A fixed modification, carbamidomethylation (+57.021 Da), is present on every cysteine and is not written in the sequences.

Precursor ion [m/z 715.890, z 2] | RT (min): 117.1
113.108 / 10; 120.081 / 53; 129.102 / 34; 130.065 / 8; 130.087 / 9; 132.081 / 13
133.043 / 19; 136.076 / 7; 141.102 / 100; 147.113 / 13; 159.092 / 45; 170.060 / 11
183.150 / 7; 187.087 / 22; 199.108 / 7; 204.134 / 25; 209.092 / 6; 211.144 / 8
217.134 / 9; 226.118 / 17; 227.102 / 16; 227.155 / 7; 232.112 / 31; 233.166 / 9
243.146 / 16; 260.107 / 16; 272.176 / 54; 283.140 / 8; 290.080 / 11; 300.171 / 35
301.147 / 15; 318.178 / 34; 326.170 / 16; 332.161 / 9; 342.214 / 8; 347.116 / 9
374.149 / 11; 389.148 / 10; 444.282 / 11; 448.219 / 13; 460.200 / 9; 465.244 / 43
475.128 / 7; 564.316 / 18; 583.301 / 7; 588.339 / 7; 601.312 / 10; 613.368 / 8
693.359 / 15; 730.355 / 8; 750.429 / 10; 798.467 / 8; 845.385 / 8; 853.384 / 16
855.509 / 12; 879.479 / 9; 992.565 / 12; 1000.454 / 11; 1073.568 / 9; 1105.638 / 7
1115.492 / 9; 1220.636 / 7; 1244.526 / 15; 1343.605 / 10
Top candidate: IPFSMGPIGSPLSK
Confidence: probable, 95%
Alternative assignments: n/a
Modified residues: none
Elemental formula: C66H107N15O18S
Theoretical neutral mass: 1429.7639 Da
Matched intensity: 19%
Bond coverage: 8 of 13
Protein: phosphoenolpyruvate carboxykinase (GTP) (DPMN_174514, A0A9D4E6I1)
Position in protein: 160-173
Measured neutral mass: 1429.765 Da
Cleavage: one end was not made by the enzyme
Peak annotations: 147.11 y1, 444.28 y4, 588.34 y6, 798.47 y8, 855.51 y9, 1073.57 y11, 1220.64 y12, 211.14 b2, 730.36 b7, 129.10 y1-H2O, 130.09 y1-NH3, 342.21 y7-H2O 2+, 183.15 a2, 120.08 Imm-F

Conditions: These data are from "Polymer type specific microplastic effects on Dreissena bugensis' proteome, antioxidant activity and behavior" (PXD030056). Sample species: Dreissena rostriformis bugensis. Conditions of this sample: material: digestive gland. enzyme=trypsin. The data come from Q Exactive HF-X.